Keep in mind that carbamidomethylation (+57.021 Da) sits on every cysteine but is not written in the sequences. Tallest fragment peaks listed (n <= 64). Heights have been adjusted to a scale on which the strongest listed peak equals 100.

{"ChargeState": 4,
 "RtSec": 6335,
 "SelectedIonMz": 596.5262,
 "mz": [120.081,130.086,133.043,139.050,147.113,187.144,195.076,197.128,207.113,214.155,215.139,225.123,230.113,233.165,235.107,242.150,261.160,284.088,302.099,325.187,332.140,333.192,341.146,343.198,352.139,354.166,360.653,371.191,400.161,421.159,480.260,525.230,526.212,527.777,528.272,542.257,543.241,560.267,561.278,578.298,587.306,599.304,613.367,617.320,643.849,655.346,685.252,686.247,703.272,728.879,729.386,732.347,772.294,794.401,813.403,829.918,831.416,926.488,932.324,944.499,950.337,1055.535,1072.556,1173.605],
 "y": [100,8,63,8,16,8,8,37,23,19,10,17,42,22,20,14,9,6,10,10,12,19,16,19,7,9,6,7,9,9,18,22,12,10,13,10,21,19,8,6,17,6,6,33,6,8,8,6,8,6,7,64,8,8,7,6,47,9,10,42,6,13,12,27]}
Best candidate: QLEGDCCSFITQLVN(deam)HFWK
Confidence: 99%
Modified residues: deamidation on N15; Calculated mass: 2382.0773 Da; Explained intensity: 81%; Bond coverage: 15 of 18
Fragment ions: 120.081 = Imm-F | 732.347 = y5+ | 133.043 = Imm-C(cam) | 831.416 = y6+ | 230.113 = int(TQ) | 944.499 = y7+ | 197.128 = int(IT-H2O) | 617.320 = y4+ | 1173.605 = y9+ | 207.113 = int(SF-CO) | 525.230 = b5-H2O+ | 233.165 = int(FI-CO) | 543.241 = b5+ | 235.107 = int(SF) | 333.192 = y2+ | 343.198 = a3+ | 214.155 = a2+ | 480.260 = y3+ | 587.306 = y9++ | 225.123 = b2-NH3+ | 147.113 = y1+ | 242.150 = b2+ | 528.272 = y8-NH3++ | 1055.535 = y8-NH3+ | 1072.556 = y8+ | 526.212 = b5-NH3+ | 932.324 = b8-H2O+ | 302.099 = int(EGD) | 215.139 = int(IT) | 261.160 = int(FI) | 400.161 = int(N(deam)HF) | 354.166 = b3-NH3+ | 187.144 = int(IT-CO) | 703.272 = b6+ | 130.086 = y1-NH3+ | 371.191 = b3+ | 686.247 = b6-NH3+ | 578.298 = y9-H2O++ | 950.337 = b8+ | 643.849 = y10++ | 284.088 = int(EGD-H2O)

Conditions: Proteolysis: trypsin. Peptides were fragmented with HCD and the spectra were recorded on Orbitrap Exploris 480.